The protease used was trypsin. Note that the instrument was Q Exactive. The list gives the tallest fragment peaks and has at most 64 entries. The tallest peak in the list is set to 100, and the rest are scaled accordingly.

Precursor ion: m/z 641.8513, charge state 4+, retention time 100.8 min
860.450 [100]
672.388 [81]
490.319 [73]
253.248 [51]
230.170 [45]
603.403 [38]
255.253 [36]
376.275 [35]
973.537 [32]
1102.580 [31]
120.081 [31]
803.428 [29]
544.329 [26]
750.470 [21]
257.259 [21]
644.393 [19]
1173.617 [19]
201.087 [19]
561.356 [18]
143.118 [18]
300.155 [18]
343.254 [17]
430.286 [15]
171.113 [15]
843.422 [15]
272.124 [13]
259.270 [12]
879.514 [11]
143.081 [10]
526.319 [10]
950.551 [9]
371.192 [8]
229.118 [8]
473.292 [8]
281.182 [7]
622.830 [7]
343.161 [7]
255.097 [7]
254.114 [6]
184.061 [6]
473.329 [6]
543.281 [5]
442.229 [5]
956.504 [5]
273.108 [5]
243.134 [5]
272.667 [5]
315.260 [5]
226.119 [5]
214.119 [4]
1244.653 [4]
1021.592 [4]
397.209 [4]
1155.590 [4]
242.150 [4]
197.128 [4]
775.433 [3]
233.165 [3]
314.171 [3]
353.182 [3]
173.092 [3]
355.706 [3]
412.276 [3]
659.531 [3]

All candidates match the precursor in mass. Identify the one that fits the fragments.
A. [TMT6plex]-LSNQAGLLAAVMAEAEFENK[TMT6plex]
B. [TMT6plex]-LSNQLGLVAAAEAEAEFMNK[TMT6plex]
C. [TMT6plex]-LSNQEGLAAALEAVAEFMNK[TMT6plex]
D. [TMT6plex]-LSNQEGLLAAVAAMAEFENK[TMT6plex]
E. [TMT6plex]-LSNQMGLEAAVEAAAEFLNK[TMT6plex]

Answer: E
Matched b and y ions stand at 6 for A, 6 for B, 6 for C, 6 for D and 17 for E.

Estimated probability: 0.99
Ion assignments: imm(F) (120.08); int AA (143.08); int GL-CO (143.12); int GL (171.11); int EA-CO (173.09); int EA (201.09); int AAA (214.12); int VE (229.12); cleaved tag (230.17); int AAV (242.15); int LE (243.13); int EAA-H2O (254.11); int EAA (272.12); int GLE (300.16); int LEA (314.17); a1 (315.26); int EAAA (343.16); b1 (343.25); int GLEA (371.19); y1 (376.28); b2-H2O (412.28); b2 (430.29); y2-NH3 (473.29); y2 (490.32); b3-H2O (526.32); b3 (544.33); y3 (603.40); a4 (644.39); b4 (672.39); y4 (750.47); a5 (775.43); b5 (803.43); b6-NH3 (843.42); b6 (860.45); y5 (879.51); y6 (950.55); b7-NH3 (956.50); b7 (973.54); y7 (1021.59); b8 (1102.58); b9 (1173.62); b10 (1244.65)